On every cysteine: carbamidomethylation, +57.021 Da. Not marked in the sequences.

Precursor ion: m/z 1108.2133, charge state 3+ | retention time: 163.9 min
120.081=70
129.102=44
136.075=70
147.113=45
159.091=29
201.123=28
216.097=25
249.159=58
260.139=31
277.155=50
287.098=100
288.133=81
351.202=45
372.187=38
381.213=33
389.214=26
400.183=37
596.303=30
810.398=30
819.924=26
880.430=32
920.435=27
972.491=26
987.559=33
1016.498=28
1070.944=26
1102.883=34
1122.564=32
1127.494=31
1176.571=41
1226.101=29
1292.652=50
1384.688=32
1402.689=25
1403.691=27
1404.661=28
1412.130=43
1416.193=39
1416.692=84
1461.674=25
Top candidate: YLSQPFHVAEVFTGSPGVYVELADTLEGFK and a sodium ion in place of a proton (+21.982 Da), position not fixed by the fragments
How sure: 40%
Other contenders: other, probability 60%
Observed mass: 3321.618 Da
Fragment ions:
147.113 y1
351.202 y3
880.430 y8
1122.564 y10
1384.688 y12
1416.193 y26 2+
277.155 b2
972.491 b8
920.435 b17 2+
129.102 y1-H2O
249.159 a2
120.081 immonium F
136.075 immonium Y
1416.692 y26 2+ iso1

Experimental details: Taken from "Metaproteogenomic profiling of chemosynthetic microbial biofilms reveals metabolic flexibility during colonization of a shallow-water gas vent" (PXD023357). The sample: organism: microbial mat metagenome (Epsilon- and Gammaproteobacteria); material: filamentous microbial biofilm; setting: shallow-water marine gas vent, about 3 m depth; extract: total protein, Laemmli buffer and urea, in-gel trypsin digest; method: label-free nanoLC-MS/MS, C18, Q Exactive HF, data-dependent acquisition. The digest was prepared with trypsin.